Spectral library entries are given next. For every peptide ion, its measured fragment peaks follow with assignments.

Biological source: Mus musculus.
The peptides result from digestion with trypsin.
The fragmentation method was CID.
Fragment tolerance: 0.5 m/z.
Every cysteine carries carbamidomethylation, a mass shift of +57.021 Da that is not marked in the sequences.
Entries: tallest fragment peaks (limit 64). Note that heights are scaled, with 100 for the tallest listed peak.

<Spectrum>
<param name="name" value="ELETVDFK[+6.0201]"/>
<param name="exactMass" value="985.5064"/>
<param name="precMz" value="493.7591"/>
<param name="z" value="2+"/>
<mz_values>197.15 215.09 225.17 242.16 272.19 273.11 296.20 300.21 326.26 354.17 361.20 372.75 387.32 389.17 401.11 402.17 414.33 415.25 416.26 437.09 446.13 455.20 456.17 466.97 468.14 472.39 474.18 475.69 476.35 482.08 484.21 484.96 508.20 513.19 514.25 515.31 526.23 536.16 537.19 544.53 554.20 555.26 571.33 599.28 600.46 601.71 603.17 609.06 610.76 615.35 616.25 660.92 666.25 669.34 674.34 684.36 687.12 700.75 715.31 716.45 744.33 745.20 787.30 816.31</mz_values>
<intensity_values>5.73 4.03 6.25 4.19 21.91 4.25 4.57 16.92 3.84 10.49 6.32 4.63 4.93 4.43 3.78 4.91 4.36 100.00 16.10 9.75 4.05 19.84 5.28 3.98 5.09 6.99 18.02 39.36 14.60 5.36 5.11 58.94 4.85 5.84 34.38 8.71 4.49 52.83 16.03 4.00 25.12 4.76 3.79 9.14 9.88 5.00 7.78 5.12 5.80 28.78 11.18 4.27 4.40 4.08 12.54 5.99 6.19 7.35 11.08 3.77 9.59 8.24 8.14 5.48</intensity_values>
<assignment>"" "a2" "b2-H2O" "" "" "" "" "y2" "" "b3-H2O" "" "y6++" "" "" "" "" "" "y3" "y3 iso1" "" "" "b4-H2O" "b4-H2O iso1" "" "" "" "" "" "" "" "" "p-H2O++" "" "" "y4" "y4 iso1" "" "" "" "" "b5-H2O" "b5-H2O iso1" "" "" "" "" "" "" "" "y5" "y5 iso1" "" "" "b6-H2O" "" "" "" "" "" "" "y6" "" "" "b7-H2O"</assignment>
</Spectrum>
Match confidence: firm, 99%

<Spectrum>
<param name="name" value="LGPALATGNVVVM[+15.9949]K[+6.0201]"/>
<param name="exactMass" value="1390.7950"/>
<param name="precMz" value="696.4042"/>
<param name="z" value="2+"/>
<mz_values>294.24 300.23 311.25 339.22 379.28 399.24 407.33 410.22 424.24 425.17 434.28 452.23 453.19 478.17 495.34 496.11 498.30 499.29 505.31 523.29 524.23 579.12 581.75 596.35 597.48 598.64 600.04 602.43 606.33 607.34 611.47 624.39 639.73 663.36 664.47 672.30 676.86 678.33 687.44 688.05 704.27 711.33 768.49 769.47 805.49 869.40 870.46 876.59 877.40 894.45 922.58 940.50 941.47 959.13 976.46 993.49 994.67 1053.58 1054.61 1075.53 1092.57 1093.47 1124.57 1239.59</mz_values>
<intensity_values>5.67 22.30 14.81 18.74 4.86 31.71 9.08 4.79 20.56 6.74 9.78 46.34 9.12 4.14 10.93 4.01 25.20 5.60 5.16 32.25 5.98 9.18 3.95 4.80 10.55 4.97 4.16 7.64 13.23 7.65 38.92 13.09 10.80 4.54 7.86 3.96 4.55 7.04 25.93 3.79 3.70 9.97 61.13 12.16 5.27 66.46 18.01 15.83 9.22 13.95 15.67 100.00 43.58 4.46 5.35 17.83 5.62 17.43 6.53 3.71 13.20 10.57 4.54 5.65</intensity_values>
<assignment>"" "y2" "a4" "b4" "" "y3" "" "" "a5" "" "b5-H2O" "b5" "b5 iso1" "" "a6" "" "y4" "y4 iso1" "b6-H2O" "b6" "b6 iso1" "" "" "a7" "y5" "y5 iso1" "" "" "b7-H2O" "" "y12++" "b7" "" "b8-H2O" "" "" "" "" "p-H2O++" "" "" "y6" "y7" "y7 iso1" "" "y8" "y8 iso1" "" "" "b10" "y9-H2O" "y9" "y9 iso1" "" "b11-NH3" "b11" "b11 iso1" "y10" "y10 iso1" "b12-NH3" "b12" "b12 iso1" "y11" "b13"</assignment>
</Spectrum>
Match confidence: firm, 99%